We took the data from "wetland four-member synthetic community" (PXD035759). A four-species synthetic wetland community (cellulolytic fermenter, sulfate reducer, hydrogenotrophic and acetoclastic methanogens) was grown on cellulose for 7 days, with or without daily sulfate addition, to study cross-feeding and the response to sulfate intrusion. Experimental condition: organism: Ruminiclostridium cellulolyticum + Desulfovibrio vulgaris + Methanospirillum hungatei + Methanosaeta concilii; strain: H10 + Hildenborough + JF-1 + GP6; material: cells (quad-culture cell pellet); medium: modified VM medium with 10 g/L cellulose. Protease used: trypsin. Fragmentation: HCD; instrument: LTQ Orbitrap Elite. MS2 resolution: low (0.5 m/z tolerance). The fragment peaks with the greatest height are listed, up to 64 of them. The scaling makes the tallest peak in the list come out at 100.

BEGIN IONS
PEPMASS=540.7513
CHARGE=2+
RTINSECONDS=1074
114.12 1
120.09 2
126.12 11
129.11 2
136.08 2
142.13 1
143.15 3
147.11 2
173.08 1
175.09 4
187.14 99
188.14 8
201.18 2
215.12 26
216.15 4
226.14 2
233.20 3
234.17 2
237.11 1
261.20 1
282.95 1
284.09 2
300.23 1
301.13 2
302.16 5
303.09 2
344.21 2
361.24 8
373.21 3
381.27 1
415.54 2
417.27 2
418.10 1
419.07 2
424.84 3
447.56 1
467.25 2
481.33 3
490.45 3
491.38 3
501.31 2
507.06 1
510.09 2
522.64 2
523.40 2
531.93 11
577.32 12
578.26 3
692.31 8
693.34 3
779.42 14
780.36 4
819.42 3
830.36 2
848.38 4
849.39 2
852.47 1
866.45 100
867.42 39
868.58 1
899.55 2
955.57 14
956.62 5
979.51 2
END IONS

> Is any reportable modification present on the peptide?
None to report.

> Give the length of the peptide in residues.
A total of 9 residues.

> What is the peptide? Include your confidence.
1. TLSSDSEWR: 99%

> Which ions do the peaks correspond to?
[(175.09, "y1"), (361.24, "y2"), (577.32, "y4"), (692.31, "y5"), (779.42, "y6"), (866.45, "y7"), (215.12, "b2"), (302.16, "b3"), (848.38, "y7-18"), (424.84, "y7-18^2"), (481.33, "y8-18^2"), (187.14, "a2"), (531.93, "precursor-18^2"), (578.26, "y4 M+1"), (693.34, "y5 M+1"), (780.36, "y6 M+1"), (867.42, "y7 M+1")]

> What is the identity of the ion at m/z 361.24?
The ion observed at m/z 361.24 is y2. It represents the last 2 residues (WR), charge 1+.